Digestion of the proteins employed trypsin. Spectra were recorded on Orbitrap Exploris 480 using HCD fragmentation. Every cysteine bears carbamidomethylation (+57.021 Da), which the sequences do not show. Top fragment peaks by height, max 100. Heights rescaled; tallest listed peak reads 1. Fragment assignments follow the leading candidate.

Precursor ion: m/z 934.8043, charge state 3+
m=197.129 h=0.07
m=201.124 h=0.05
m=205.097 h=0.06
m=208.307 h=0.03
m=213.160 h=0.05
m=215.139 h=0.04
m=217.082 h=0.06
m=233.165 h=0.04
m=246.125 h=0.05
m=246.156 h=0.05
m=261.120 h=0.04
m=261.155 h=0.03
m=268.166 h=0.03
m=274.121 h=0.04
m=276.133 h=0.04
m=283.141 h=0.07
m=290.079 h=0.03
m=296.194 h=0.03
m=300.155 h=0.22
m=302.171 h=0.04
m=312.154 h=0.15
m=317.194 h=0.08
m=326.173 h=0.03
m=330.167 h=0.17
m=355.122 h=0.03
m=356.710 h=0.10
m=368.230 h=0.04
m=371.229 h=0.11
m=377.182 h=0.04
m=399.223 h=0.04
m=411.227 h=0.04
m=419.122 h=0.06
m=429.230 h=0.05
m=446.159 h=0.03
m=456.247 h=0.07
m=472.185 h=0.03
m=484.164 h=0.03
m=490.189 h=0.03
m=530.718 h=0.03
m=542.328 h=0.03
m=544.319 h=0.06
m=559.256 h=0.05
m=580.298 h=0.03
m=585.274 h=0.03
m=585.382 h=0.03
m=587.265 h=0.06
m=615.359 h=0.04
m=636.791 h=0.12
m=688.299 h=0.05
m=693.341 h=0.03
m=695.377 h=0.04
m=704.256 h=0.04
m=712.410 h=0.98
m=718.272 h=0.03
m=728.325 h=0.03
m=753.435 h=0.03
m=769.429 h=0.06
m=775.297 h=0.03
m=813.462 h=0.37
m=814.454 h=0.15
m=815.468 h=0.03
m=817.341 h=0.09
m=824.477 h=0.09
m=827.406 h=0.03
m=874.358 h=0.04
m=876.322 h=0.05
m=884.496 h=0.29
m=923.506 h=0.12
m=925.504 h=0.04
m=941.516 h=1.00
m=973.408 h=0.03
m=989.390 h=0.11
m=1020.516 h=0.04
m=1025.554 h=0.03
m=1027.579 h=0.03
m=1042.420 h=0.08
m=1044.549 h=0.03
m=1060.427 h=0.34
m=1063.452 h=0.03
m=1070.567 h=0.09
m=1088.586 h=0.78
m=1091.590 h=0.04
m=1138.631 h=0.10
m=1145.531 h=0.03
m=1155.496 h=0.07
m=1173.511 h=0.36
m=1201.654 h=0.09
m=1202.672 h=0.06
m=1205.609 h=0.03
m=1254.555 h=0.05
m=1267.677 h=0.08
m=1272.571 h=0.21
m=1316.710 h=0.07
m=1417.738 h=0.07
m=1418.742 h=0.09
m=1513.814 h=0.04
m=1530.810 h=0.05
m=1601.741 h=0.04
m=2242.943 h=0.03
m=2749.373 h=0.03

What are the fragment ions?
int. LT-H2O = 197.129, int. FG = 205.097, int. LV = 213.160, int. LT = 215.139, int. TD = 217.082, y2 = 246.156, int. FGA = 276.133, int. PAN = 283.141, int. CE = 290.079, b3 = 300.155, int. LTD-H2O = 312.154, y3 = 317.194, int. LTD = 330.167, y7^2 = 356.710, a4 = 371.229, int. FGAT = 377.182, b4 = 399.223, int. CEE = 419.122, y5 = 544.319, b5 = 559.256, y6 = 615.359, b6 = 688.299, y7-NH3 = 695.377, y7 = 712.410, y8 = 813.462, b7 = 817.341, y9 = 884.496, y10-H2O = 923.506, y10 = 941.516, b9 = 989.390, b10-H2O = 1042.420, b10 = 1060.427, y11-H2O = 1070.567, y11 = 1088.586, b11-H2O = 1155.496, b11 = 1173.511, b12 = 1272.571, y13 = 1316.710, y14 = 1417.738, y14+i = 1418.742, y15-NH3 = 1513.814, b15 = 1601.741

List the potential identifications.
LADVCEEN[Deamidated]GALVLTDIFGATPANIAAR (probable, 95%)

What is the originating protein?
Phosphotransferase system, fructose-specific component IIA (Rmet_0244, Q1LRU6), residues 53 to 79.